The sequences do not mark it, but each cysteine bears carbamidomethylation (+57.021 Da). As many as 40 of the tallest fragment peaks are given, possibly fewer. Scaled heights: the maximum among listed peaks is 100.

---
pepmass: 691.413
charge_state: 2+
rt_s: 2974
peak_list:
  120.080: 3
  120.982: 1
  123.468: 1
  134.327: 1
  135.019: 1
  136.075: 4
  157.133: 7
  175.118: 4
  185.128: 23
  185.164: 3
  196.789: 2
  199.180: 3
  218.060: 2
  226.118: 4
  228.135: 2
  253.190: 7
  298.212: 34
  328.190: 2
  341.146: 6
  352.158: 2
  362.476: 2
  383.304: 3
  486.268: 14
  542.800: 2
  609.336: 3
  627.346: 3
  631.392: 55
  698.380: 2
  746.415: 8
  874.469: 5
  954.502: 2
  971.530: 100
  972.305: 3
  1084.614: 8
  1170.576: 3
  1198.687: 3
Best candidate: LAIIPQDPVLFR
Conf.: secure, 99%
PTMs: none; Molecular formula: C66H108N16O16; Share of listed intensity explained: 83%; Bonds covered: 7 of 11; Protein: Oligomycin resistance ATP-dependent permease YOR1 (YOR1, P53049); Location: 1290-1301; Species: Saccharomyces cerevisiae; Neutral mass: 1380.811 Da
Interpreted peaks: imm. F at 120.080, a2 at 157.133, y1 at 175.118, b2 at 185.128, internal PQ at 226.118, b3 at 298.212, internal PQD at 341.146, y8²⁺ at 486.268, y5 at 631.392, y6 at 746.415, y7 at 874.469, y8-NH3 at 954.502, y8 at 971.530, y9 at 1084.614

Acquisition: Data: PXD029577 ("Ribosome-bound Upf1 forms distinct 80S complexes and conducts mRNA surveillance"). Organism: Saccharomyces cerevisiae. The study asks when and how the nonsense-mediated mRNA decay factors Upf1, Upf2 and Upf3 associate with ribosomes in yeast. FLAG-tagged wild-type and mutant Upf proteins were immunopurified with their bound ribosomes, and the input and immunopurified ribosome fractions were analysed by mass spectrometry. Biological triplicates of each strain were measured in technical triplicate. Recorded for this sample: method: Orbitrap Fusion Lumos, C-terminal FLAG tag dataset. The digest was prepared with trypsin.